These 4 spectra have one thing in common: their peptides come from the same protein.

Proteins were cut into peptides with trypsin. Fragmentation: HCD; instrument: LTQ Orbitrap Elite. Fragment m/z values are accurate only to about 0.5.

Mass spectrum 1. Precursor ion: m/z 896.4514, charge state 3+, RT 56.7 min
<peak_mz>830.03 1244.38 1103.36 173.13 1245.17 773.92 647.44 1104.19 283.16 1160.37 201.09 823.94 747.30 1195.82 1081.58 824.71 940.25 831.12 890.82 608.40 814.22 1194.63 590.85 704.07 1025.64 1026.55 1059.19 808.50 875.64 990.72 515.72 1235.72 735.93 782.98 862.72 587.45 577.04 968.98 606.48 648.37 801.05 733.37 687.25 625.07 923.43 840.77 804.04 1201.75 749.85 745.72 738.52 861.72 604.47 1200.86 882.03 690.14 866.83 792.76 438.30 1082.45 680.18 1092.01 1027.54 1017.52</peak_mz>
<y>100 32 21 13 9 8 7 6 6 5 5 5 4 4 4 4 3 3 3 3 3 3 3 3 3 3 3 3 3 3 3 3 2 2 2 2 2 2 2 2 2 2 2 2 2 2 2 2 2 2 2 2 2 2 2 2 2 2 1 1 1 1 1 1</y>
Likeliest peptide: TVPANPQTHDRYIISADAEGLFSGK, probability 0.99
What each peak is: 173.13 a2; 201.09 b2; 608.40 y6; 773.92 y21+++; 808.50 y8; 814.22 y15++; 830.03 y23+++; 940.25 y17++; 990.72 y18++; 1081.58 y11; 1082.45 y11 isotope; 1103.36 y20++; 1160.37 y21++; 1194.63 y12; 1195.82 y22++; 1244.38 y23++

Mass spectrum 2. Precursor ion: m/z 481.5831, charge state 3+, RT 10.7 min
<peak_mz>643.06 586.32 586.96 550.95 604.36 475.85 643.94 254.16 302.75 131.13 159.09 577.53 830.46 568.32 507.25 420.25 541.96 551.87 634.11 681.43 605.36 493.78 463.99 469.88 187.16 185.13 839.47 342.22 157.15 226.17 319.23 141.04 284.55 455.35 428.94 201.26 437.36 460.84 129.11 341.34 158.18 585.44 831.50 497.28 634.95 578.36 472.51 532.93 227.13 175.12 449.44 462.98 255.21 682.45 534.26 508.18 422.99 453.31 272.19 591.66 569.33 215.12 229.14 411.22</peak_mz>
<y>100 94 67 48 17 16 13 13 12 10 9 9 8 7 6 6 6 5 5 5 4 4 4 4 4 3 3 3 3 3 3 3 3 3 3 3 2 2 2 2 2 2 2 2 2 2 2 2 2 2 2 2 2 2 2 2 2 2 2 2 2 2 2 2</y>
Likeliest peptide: GTLANRPEPSTSGR, probability 0.99
What each peak is: 131.13 a2; 141.04 b2-H2O; 157.15 y1-H2O; 159.09 b2; 254.16 b3-H2O or y5++; 272.19 b3; 302.75 y6++; 319.23 y3; 475.85 p-H2O+++; 493.78 y9++; 507.25 y5; 508.18 y5 isotope; 550.95 y10++; 577.53 y11-H2O++; 586.32 y11++; 604.36 y6; 605.36 y6 isotope; 643.06 y12++; 830.46 y8; 831.50 y8 isotope; 839.47 b8

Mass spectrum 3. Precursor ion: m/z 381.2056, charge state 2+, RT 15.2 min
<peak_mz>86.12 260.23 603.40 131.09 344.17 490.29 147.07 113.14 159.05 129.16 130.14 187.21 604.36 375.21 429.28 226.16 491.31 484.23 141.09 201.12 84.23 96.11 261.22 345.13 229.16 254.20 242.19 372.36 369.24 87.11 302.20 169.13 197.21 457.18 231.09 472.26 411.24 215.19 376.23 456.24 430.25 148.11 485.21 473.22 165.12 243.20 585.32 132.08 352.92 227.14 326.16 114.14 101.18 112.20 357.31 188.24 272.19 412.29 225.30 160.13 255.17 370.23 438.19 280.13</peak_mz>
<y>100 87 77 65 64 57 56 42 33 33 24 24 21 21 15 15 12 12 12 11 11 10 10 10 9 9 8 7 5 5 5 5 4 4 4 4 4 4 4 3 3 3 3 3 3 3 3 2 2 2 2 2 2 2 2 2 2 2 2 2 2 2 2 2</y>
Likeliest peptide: GTLDDIK, probability 0.99
What each peak is: 86.12 imm L/I; 129.16 y1-H2O; 131.09 a2; 141.09 b2-H2O; 147.07 y1; 159.05 b2; 242.19 y2-H2O; 254.20 b3-H2O; 260.23 y2; 272.19 b3; 302.20 y5++; 369.24 b4-H2O; 370.23 b4-H2O isotope; 372.36 p-H2O++; 375.21 y3; 376.23 y3 isotope; 472.26 y4-H2O; 484.23 b5-H2O; 485.21 b5-H2O isotope; 490.29 y4; 491.31 y4 isotope; 585.32 y5-H2O; 603.40 y5; 604.36 y5 isotope

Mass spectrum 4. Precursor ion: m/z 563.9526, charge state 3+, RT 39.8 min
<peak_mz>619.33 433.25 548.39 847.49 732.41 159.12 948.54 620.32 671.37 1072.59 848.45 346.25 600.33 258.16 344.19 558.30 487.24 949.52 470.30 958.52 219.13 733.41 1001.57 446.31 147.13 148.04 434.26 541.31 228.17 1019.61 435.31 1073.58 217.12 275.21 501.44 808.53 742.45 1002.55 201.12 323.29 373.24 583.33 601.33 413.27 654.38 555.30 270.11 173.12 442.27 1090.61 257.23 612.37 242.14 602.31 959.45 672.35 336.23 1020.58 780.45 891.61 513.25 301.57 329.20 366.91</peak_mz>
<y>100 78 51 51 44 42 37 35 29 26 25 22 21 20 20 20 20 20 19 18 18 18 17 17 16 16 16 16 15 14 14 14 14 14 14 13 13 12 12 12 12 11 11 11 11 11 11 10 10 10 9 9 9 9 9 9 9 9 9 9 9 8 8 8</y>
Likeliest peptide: INDSGLAATDLWSAQK, probability 0.99
What each peak is: 147.13 y1; 159.12 imm W; 217.12 y4++; 228.17 b2; 257.23 y2-H2O; 258.16 y2-NH3; 275.21 y2; 329.20 y3-NH3; 346.25 y3; 366.91 y6++; 413.27 b9-H2O++ or b4-NH3; 433.25 y4; 434.26 y4 isotope; 487.24 b5; 558.30 p-H2O+++; 583.33 b6-NH3; 600.33 b6; 619.33 y5; 620.32 y5 isotope; 654.38 b7-NH3; 671.37 b7; 672.35 b7 isotope; 732.41 y6; 733.41 y6 isotope; 742.45 b8; 847.49 y7; 848.45 y7 isotope; 948.54 y8; 949.52 y8 isotope; 958.52 b10; 959.45 b10 isotope; 1019.61 y9; 1020.58 y9 isotope; 1090.61 y10

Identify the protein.
Major tropism determinant N-terminal domain-containing protein (Ccel_1095, B8HZV4, Ruminiclostridium cellulolyticum).

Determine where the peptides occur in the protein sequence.
GTLANRPEPSTSGR (52-65), GTLDDIK (99-105), INDSGLAATDLWSAQK (151-166), TVPANPQTHDRYIISADAEGLFSGK (191-215).

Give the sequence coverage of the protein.
18%, that is 62 of 341 residues.